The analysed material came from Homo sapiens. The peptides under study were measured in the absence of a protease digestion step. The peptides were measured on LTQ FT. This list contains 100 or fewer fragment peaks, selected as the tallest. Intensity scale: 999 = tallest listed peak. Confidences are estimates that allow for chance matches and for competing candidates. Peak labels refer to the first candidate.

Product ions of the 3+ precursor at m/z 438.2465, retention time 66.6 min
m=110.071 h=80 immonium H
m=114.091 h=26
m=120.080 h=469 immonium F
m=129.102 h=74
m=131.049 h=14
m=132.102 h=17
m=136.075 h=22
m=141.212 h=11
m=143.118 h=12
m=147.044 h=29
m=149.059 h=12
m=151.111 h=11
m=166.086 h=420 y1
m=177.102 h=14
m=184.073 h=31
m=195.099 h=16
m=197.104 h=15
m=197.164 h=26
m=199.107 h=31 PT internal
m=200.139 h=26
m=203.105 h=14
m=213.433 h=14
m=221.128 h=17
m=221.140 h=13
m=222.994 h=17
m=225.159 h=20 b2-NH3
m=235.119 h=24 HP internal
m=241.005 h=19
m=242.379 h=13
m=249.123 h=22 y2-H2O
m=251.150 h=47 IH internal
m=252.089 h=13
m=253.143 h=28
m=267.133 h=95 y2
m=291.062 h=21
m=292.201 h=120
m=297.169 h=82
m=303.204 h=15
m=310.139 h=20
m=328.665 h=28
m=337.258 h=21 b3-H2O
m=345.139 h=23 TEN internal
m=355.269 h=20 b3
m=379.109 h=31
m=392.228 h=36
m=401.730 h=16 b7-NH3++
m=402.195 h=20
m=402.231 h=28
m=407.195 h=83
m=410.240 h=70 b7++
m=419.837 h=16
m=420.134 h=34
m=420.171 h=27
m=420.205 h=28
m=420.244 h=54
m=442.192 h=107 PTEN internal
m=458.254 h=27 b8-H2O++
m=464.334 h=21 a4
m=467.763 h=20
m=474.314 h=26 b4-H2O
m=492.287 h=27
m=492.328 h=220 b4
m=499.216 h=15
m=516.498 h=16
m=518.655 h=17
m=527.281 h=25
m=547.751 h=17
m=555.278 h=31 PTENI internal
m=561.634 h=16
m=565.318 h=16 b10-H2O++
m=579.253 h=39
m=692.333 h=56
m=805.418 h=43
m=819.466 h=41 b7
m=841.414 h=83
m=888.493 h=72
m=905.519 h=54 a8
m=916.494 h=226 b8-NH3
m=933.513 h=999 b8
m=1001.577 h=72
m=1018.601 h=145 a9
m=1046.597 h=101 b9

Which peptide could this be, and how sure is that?
KLIHPTENITF
Posterior probability: 99%

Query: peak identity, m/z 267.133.
Ion: y2. m/z: 267.133. Corresponds to the last 2 residues (TF), charge 1+.

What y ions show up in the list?
y1 and y2.